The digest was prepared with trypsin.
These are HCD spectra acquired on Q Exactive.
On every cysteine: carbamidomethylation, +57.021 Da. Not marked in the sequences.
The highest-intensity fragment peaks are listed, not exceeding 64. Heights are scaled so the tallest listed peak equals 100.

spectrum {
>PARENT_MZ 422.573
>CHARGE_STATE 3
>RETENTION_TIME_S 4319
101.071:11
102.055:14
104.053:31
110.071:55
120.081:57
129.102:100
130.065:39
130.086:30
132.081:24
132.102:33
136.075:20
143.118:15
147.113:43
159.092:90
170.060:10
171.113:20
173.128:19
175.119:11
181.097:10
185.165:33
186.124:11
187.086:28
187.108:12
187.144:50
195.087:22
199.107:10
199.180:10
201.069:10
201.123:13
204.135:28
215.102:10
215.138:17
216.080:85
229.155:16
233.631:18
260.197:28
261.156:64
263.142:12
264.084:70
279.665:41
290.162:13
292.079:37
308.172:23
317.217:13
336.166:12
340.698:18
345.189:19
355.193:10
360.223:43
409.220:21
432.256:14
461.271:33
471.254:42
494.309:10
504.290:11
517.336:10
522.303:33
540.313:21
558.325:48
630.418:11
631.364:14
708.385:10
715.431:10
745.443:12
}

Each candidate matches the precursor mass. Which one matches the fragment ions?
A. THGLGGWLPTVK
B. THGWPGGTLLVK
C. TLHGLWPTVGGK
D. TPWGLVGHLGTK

C

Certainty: high
Interpreted peaks: [(147.113, "y1"), (204.135, "y2"), (261.156, "y3"), (360.223, "y4"), (461.271, "y5"), (558.325, "y6"), (279.665, "y6²⁺"), (215.138, "b2"), (409.220, "b4"), (522.303, "b5"), (708.385, "b6"), (129.102, "y1-H2O"), (130.086, "y1-NH3"), (186.124, "y2-H2O"), (187.108, "y2-NH3"), (540.313, "y6-H2O"), (504.290, "b5-H2O"), (187.144, "a2"), (494.309, "a5"), (308.172, "LHG internal"), (110.071, "immonium H"), (159.092, "immonium W")]